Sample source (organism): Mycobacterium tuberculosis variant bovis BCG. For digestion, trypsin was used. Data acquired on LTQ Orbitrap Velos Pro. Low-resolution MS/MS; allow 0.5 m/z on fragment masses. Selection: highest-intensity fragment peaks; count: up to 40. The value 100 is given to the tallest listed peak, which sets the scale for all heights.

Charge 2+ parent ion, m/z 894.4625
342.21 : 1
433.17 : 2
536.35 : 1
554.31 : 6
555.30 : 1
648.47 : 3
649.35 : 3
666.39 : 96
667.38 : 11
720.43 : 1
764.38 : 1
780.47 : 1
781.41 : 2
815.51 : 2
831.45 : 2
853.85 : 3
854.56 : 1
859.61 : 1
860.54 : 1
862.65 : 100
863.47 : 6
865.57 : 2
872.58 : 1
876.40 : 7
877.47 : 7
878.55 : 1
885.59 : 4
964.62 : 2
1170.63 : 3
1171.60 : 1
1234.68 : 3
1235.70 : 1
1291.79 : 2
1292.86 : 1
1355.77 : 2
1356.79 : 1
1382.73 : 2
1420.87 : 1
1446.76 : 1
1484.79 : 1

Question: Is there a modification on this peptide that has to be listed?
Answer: Reportable modification: yes; oxidation on M10.

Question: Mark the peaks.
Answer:
* 666.39 = y11-H2O(2+)
* 667.38 = b6
* 877.47 = y7-H2O
* 876.40 = b8-NH3
* 554.31 = b5
* 885.59 = p-H2O(2+)
* 1234.68 = y10
* 865.57 = a8
* 433.17 = y3
* 1355.77 = b12
* 1235.70 = y10 isotope
* 1356.79 = b12 isotope
* 878.55 = y7-H2O isotope
* 1484.79 = b13
* 555.30 = b5 isotope
* 780.47 = b7

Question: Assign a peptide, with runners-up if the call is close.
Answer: ANRPDIIIVM(ox)TDEER
Posterior probability: 0.90
Not ruled out: none close

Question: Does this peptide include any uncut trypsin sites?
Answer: Missed sites: 0.

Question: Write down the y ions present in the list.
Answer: y3 and y10.

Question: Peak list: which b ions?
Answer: b5, b6, b7, b12 and b13.

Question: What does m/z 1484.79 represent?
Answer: At m/z 1484.79 the ion is b13, which denotes the first 13 residues (ANRPDIIIVMTDE), charge 1+.